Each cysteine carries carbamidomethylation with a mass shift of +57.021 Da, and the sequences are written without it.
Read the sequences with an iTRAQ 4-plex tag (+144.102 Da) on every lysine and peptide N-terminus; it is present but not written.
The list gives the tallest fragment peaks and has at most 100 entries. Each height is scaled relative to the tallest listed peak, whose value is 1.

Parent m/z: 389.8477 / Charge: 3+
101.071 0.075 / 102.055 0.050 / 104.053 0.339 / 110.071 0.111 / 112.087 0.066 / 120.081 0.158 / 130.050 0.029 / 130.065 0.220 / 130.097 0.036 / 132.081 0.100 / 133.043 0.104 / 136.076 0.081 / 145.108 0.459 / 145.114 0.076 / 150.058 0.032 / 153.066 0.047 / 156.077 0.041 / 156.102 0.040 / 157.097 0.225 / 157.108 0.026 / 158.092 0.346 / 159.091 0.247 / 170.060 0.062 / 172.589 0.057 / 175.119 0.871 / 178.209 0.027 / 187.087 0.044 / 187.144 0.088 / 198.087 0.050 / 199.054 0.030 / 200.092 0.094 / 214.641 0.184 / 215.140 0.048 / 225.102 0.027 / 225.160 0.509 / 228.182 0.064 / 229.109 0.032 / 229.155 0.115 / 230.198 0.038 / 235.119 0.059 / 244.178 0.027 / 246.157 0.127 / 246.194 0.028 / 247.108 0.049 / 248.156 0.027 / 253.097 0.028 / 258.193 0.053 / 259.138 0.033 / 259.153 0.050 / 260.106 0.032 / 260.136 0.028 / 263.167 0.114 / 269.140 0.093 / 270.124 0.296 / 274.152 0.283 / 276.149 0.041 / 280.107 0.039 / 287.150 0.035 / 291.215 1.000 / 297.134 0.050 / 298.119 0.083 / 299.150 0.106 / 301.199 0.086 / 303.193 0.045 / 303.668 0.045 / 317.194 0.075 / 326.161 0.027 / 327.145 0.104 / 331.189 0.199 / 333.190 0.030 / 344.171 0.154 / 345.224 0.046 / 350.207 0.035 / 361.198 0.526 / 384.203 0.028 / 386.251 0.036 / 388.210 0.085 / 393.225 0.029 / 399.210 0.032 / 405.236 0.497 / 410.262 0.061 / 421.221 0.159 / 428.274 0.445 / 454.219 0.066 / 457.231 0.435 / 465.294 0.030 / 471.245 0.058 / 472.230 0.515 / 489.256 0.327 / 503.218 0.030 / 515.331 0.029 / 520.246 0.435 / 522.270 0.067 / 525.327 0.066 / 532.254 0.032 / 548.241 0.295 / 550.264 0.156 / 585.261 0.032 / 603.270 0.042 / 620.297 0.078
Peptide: WGCMQWR
Match confidence: 99%
Runners-up: none close
Mods: only the fixed ones | Mass error: -1.9 ppm | Bond coverage: 6 of 6 | Species: Mus musculus
Peak labels: 175.119 -> y1 +R; 361.198 -> y2 +W; 489.256 -> y3 +Q; 620.297 -> y4 +M; 331.189 -> b1 +W; 388.210 -> b2 +G; 548.241 -> b3 +C; 157.108 -> y1-H2O; 158.092 -> y1-NH3; 344.171 -> y2-NH3; 172.589 -> y2-NH3++; 471.245 -> y3-H2O; 472.230 -> y3-NH3; 603.270 -> y4-NH3; 303.193 -> a1; 520.246 -> a3; 101.071 -> immonium Q; 104.053 -> immonium M; 112.087 -> immonium R-NH3; 133.043 -> immonium C(cam); 159.091 -> immonium W; 145.108 -> tag ion

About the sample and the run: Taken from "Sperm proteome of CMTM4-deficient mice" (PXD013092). Species of origin: Mus musculus. Conditions of this sample: material: sperm; itraq mix: Cmtm4 knockout and wild type. Proteins were cut into peptides with trypsin. Spectra from Q Exactive.